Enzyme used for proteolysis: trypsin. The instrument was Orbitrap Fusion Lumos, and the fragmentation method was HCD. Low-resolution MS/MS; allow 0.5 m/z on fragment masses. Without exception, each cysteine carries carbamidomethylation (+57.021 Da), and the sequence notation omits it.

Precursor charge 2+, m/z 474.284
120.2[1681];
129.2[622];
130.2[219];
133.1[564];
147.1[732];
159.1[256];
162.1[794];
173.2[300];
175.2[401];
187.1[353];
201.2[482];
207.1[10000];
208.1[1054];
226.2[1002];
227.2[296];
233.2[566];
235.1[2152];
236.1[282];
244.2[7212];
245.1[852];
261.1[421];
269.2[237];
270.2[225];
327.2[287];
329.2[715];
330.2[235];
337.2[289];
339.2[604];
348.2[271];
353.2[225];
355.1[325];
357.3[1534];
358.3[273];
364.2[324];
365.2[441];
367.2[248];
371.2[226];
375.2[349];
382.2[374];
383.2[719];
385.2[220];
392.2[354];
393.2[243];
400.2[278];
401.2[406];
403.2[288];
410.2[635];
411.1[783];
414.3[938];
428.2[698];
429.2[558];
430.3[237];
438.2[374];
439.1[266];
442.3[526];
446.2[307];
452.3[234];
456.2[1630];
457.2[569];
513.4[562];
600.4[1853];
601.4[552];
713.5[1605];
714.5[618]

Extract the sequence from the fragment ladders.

The neutral mass calculated from the precursor m/z 474.284 and charge 2+ is 946.553 Da.

y series, C-terminal residue first, counted from water plus a proton (19.018):
y1 147.1: +128.1 = K/Q
y2 244.2: +97.1 = P
y3 357.3: +113.1 = L/I
y4 414.3: +57.0 = G
y5 513.4: +99.1 = V
y6 600.4: +87.0 = S
y7 713.5: +113.1 = L/I
From the last y ion to the intact peptide (MH+): 234.1 = a gap that may be A + Y, or F + S, or H + P, or M(+15.99) + S (this step gives no order)

Series: b; read from: N-terminus; start: a proton (1.007):
b2 235.1: +234.1 = a gap that may be A + Y, or F + S, or H + P, or M(+15.99) + S (this step gives no order)
b3 348.2: +113.1 = L/I

From these steps alone: <234.1>LSVGLP(K/Q). Read L as L or I.

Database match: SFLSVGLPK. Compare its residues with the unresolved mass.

Gap 234.1 -> SF (234.100)
Total: 946.549 Da calculated, 946.553 Da from the precursor.

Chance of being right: 99%
Fragment ions: [(120.2, "imm(F)"), (147.1, "y1"), (207.1, "a2"), (226.2, "y2-H2O"), (235.1, "b2"), (244.2, "y2"), (339.2, "y3-H2O"), (348.2, "b3"), (357.3, "y3"), (358.3, "y3 isotope"), (414.3, "y4"), (513.4, "y5"), (600.4, "y6"), (601.4, "y6 isotope"), (713.5, "y7"), (714.5, "y7 isotope")]